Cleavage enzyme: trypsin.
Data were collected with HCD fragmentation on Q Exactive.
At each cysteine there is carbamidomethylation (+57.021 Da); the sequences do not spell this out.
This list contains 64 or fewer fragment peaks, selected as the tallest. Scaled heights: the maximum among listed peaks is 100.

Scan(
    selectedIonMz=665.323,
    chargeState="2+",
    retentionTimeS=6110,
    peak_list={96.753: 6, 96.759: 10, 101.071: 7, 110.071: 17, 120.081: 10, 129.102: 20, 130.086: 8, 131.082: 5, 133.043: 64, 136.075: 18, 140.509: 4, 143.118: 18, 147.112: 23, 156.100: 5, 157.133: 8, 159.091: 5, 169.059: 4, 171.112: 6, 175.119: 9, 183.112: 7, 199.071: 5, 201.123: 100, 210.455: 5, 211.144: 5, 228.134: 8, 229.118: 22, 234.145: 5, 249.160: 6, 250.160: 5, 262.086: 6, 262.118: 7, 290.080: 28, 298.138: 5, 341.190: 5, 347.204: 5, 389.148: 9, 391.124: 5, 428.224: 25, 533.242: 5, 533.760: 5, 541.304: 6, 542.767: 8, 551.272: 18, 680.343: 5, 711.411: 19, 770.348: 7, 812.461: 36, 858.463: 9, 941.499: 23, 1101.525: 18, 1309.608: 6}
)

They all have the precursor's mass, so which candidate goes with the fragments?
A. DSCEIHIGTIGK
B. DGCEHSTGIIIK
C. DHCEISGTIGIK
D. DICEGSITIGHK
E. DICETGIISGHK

E = DICETGIISGHK.

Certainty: fairly confident
Interpreted peaks: 201.123 (a2) | 133.043 (imm. C(cam)) | 812.461 (y8) | 290.080 (internal CE) | 428.224 (y4) | 147.112 (y1) | 941.499 (y9) | 229.118 (b2) | 129.102 (y1-18) | 711.411 (y7) | 551.272 (y10^2) | 1101.525 (y10) | 143.118 (internal GI-28) | 110.071 (imm. H) | 389.148 (b3) | 130.086 (y1-17) | 541.304 (y5) | 262.086 (internal CE-28) | 171.112 (internal GI) | 391.124 (internal CET) | 341.190 (y3) | 347.204 (y7-18^2)